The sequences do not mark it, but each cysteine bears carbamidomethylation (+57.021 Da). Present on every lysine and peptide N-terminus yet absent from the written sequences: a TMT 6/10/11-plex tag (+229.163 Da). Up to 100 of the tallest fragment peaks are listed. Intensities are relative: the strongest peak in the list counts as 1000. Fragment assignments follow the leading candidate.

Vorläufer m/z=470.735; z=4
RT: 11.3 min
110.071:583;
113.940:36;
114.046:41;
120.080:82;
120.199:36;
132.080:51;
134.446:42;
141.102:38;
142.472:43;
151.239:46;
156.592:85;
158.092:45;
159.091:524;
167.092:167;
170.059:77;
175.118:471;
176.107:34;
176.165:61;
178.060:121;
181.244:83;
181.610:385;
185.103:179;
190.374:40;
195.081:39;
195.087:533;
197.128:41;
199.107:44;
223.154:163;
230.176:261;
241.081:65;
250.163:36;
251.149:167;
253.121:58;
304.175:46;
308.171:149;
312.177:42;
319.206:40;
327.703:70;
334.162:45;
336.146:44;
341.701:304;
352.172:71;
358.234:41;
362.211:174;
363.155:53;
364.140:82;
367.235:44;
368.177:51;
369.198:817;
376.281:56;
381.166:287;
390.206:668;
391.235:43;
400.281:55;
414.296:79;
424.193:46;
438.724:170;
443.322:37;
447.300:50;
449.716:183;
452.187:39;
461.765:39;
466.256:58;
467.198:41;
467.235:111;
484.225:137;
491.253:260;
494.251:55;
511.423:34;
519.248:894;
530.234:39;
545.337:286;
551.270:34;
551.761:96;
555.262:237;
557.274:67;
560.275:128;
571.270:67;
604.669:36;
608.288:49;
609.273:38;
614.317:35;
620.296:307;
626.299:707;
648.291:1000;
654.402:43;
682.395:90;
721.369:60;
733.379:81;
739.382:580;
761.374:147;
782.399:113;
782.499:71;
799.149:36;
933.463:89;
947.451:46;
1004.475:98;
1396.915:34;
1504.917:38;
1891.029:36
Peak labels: 648.291 (b3), 519.248 (b2), 369.198 (y3), 626.299 (y6), 110.071 (immonium H), 739.382 (y7), 195.087 (GH internal), 159.091 (immonium W), 175.118 (y1), 620.296 (a3), 381.166 (WGH internal), 491.253 (a2), 555.262 (y5), 185.103 (y3^2), 438.724 (y8^2), 167.092 (GH-CO internal), 251.149 (HL internal), 223.154 (HL-CO internal), 308.171 (GHL internal), 761.374 (b4), 484.225 (y4), 560.275 (y10^2), 467.235 (y9^2), 1004.475 (b6), 551.761 (y10-NH3^2), 933.463 (y9), 156.592 (y2^2), 352.172 (y3-NH3), 571.270 (b7^2), 721.369 (y7-H2O), 494.251 (IWGH internal), 608.288 (y6-H2O), 947.451 (b5), 158.092 (y1-NH3), 312.177 (y2), 467.198 (y4-NH3), 609.273 (y6-NH3), 551.270 (y10-H2O^2)
Ranking: {"CEEIWGHLAADGHR": "99%"}
Explained intensity: 65% | Backbone bonds with an ion: 12 of 13 | Protein: ATP-dependent RNA helicase RhlB (rhlB, Q8XAT4) | Organism: Escherichia coli | Order taken from the database: C1-E2

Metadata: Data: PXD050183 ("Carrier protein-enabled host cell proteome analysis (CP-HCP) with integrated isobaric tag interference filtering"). The material is from Escherichia coli. Recorded for this sample: strain: DH5-alpha; material: cell lysate digest; medium: LB broth. Proteins were subjected to digestion with trypsin. Peptides were fragmented with HCD and the spectra were recorded on Orbitrap Fusion.